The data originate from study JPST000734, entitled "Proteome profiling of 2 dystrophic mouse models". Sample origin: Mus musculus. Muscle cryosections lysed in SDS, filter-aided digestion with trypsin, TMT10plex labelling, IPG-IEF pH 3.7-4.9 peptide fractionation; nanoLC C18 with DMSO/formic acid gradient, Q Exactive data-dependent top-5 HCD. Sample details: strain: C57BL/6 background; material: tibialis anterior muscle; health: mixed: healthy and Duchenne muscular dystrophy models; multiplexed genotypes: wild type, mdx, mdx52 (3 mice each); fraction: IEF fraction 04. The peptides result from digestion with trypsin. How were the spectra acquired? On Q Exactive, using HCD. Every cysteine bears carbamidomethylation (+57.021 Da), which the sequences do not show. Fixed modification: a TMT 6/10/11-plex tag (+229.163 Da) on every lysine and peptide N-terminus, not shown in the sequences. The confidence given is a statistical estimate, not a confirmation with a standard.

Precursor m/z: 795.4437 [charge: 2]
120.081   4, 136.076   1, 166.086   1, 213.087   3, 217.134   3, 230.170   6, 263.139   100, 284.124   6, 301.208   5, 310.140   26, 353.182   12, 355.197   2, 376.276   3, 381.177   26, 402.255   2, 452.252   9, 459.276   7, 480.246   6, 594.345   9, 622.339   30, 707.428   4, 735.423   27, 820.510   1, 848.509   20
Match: ATGYILPPDAVPF
Posterior probability: 99%
Modifications: only the fixed ones; Molecular formula: C74[13C]4H117N14[15N]O20; Explained intensity: 91%; Backbone bonds with an ion: 8 of 12; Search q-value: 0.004; Taxon: Mus musculus; Measured neutral mass: 1588.873 Da; Residues the ladder does not order: P7-V11
Ions assigned:
166.086	y1
263.139	y2
301.208	b1
402.255	b2
459.276	b3
622.339	b4
735.423	b5
848.509	b6
594.345	a4
707.428	a5
820.510	a6
213.087	int. PD
284.124	int. PDA
310.140	int. PPD
381.177	int. PPDA
480.246	int. PPDAV
120.081	Imm-F
136.076	Imm-Y
230.170	cleaved tag